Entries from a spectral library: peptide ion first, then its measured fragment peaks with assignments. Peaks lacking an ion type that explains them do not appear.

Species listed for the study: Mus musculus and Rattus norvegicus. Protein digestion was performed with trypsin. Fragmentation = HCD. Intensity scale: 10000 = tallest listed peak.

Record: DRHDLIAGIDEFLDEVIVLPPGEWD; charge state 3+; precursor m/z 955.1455
700.292/10000 [y6+], 870.413/7080 [b15++],
919.948/5615 [b16++], 159.091/4844 [Imm-W],
381.176/3755 [internal-PPGE], 976.491/2510 [b17++],
805.890/2445 [b14++], 320.124/2018 [y2+],
603.239/1566 [y5+], 1026.024/1383 [b18++],
691.835/1122 [b12++], 750.389/1088 [b6+],
284.122/1053 [internal-PGE], 618.301/973 [b11++],
991.536/896 [b9+], 748.382/817 [b13++],
567.257/739 [internal-PPGEW], 821.423/685 [b7+],
1082.558/598 [b19++], 813.381/554 [y7+],
861.406/532 [b8-NH3+], 120.080/514 [Imm-F],
682.281/481 [y6-H2O+], 470.200/461 [internal-PGEW],
911.436/460 [b16-NH3++], 1106.559/454 [b10+],
637.298/446 [b5+], 252.133/417 [internal-PPG],
344.144/411 [internal-DEV], 245.076/377 [internal-DE]
P(correct): 99%

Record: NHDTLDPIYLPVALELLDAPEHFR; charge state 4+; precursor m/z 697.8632
136.076/10000 [Imm-Y], 906.431/5825 [b8+],
756.377/5366 [y6+], 871.407/4819 [y7+],
685.336/4573 [y5+], 803.929/4099 [y14++],
268.165/3765 [internal-PVA], 169.134/2971 [internal-PV-CO],
984.481/2654 [y8+], 510.290/2639 [internal-PVALE],
1097.559/2529 [y9+], 397.176/2524 [b7++],
197.128/2510 [internal-PV], 793.348/2395 [b7+],
1069.477/2372 [b9+], 120.081/2129 [Imm-F],
1226.613/1875 [y10+], 1098.577/1763 [y9+ iso1],
1410.720/1737 [y12+], 678.279/1631 [b6-H2O+],
1339.690/1586 [y11+], 623.372/1462 [internal-PVALEL],
322.179/1260 [y2+], 1041.504/1163 [a9+],
110.071/1036 [Imm-H]
P(correct): 99%

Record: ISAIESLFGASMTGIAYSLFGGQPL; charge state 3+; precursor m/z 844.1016
229.154/10000 [y2+], 136.075/1166 [Imm-Y],
120.081/1131 [Imm-F], 390.173/978 [internal-FGGQ],
272.160/739 [b3+], 254.149/692 [b3-H2O+],
583.303/629 [b6-H2O+], 205.096/620 [internal-FG],
201.123/614 [b2+], 601.317/563 [b6+],
714.397/437 [b7+], 696.391/405 [b7-H2O+],
401.204/392 [internal-SAIE], 1365.669/376 [b14+],
618.318/361 [y6+], 104.053/350 [Imm-M],
261.158/349 [internal-LF], 385.244/338 [b4+],
514.284/336 [b5+], 989.525/320 [b10+],
918.494/300 [b9+], 243.108/291 [internal-GGQ],
1347.653/284 [b14-H2O+], 233.165/282 [internal-LF-CO],
132.101/280 [y1+], 101.071/276 [Imm-Q],
861.465/273 [b8+], 348.192/264 [internal-SLF],
357.249/254 [a4+]
P(correct): 99%